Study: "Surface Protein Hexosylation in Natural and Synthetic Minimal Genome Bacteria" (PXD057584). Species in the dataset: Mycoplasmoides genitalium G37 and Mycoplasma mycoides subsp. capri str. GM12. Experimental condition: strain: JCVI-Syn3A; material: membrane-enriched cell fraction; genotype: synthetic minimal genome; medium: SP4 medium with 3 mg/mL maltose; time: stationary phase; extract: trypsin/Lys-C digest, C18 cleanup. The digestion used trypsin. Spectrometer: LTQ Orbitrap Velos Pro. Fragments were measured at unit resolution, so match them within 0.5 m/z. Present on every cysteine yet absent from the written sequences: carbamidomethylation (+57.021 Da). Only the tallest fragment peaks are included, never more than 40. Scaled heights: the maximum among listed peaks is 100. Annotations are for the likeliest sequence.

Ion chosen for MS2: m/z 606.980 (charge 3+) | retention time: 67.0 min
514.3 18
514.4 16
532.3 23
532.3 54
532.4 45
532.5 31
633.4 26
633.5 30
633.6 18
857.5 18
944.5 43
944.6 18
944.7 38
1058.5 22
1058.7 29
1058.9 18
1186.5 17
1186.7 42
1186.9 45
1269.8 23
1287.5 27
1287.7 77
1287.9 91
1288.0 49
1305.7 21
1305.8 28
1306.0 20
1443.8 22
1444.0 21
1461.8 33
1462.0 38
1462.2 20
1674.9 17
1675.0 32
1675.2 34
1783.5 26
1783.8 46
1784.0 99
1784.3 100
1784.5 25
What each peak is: 532.3 = y(4)+, 633.5 = y(5)+ +T, 1305.8 = y(12)+, 1462.0 = y(13)+ +R, 1675.2 = y(16)+ +GGV, 514.3 = b(6)+, 944.5 = b(10)+, 1058.7 = b(12)+ +GG, 1186.9 = b(13)+ +Q, 1287.9 = b(14)+ +T, 1443.8 = y(13)-H2O+, 1269.8 = b(14)-H2O+, 857.5 = y(8)-H2O+ or y(17)-H2O++
Match: SGGGVRPGFEGGQTPLFR
Probability correct: 90%
PTMs: none; Matched intensity: 34%; Cleavages seen: 7 of 17; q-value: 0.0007